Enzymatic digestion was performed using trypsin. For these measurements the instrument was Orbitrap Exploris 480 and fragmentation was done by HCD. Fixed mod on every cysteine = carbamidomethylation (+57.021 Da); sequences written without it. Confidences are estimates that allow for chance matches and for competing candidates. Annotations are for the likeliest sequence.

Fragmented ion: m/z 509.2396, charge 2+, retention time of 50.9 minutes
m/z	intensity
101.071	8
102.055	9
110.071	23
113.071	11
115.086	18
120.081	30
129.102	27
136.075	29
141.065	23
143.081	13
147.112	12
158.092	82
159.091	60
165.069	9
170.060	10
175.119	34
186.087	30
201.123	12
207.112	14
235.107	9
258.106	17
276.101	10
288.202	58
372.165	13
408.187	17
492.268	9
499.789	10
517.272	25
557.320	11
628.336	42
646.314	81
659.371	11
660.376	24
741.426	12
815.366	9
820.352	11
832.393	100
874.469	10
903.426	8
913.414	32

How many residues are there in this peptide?
It contains 8 residues.

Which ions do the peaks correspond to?
imm E 102.055; a2 158.092; imm W 159.091; y1 175.119; b2 186.087; y2 288.202; b3 372.165; y6-NH3++ 408.187; y4 517.272; y5 646.314; y6-NH3 815.366; y6 832.393; y7 903.426

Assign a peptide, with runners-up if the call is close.
NAWENDLR (0.99)